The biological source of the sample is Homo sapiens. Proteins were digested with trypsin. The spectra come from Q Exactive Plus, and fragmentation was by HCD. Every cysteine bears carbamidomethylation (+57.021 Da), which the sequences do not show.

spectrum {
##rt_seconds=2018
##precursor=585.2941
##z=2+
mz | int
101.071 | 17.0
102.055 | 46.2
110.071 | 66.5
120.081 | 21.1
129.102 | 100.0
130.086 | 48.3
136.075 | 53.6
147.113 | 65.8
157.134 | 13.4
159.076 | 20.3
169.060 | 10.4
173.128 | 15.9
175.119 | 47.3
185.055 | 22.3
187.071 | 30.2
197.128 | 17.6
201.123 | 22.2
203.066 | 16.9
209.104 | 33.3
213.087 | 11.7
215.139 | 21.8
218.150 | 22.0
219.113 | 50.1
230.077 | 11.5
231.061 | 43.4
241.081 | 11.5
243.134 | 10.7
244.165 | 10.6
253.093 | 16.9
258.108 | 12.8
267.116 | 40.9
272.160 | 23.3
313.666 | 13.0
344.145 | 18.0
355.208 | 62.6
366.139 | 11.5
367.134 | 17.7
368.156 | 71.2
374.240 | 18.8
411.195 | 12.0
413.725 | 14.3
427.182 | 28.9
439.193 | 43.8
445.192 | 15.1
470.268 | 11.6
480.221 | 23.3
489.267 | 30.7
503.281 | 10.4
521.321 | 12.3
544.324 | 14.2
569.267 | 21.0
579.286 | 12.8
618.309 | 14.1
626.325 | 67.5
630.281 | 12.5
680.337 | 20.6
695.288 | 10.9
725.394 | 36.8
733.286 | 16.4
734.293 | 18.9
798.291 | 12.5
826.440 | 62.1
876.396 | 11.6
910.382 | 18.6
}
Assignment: DDITVHDNIK, 99%
Mods: none
Elemental formula: C49H80N14O19
Precursor mass error: +1.1 ppm
Explained intensity: 42%
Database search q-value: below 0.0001
Fragment assignments:
| m/z | ion |
|---|---|
| 110.071 | imm H |
| 129.102 | y1-H2O |
| 130.086 | y1-NH3 |
| 147.113 | y1 |
| 203.066 | a2 |
| 231.061 | b2 |
| 313.666 | y5^2 |
| 344.145 | b3 |
| 367.134 | int(HDN) |
| 374.240 | y3 |
| 413.725 | y7^2 |
| 427.182 | b4-H2O |
| 445.192 | b4 |
| 470.268 | y8^2 |
| 480.221 | int(HDNI) |
| 489.267 | y4 |
| 626.325 | y5 |
| 725.394 | y6 |
| 826.440 | y7 |
| 910.382 | b8 |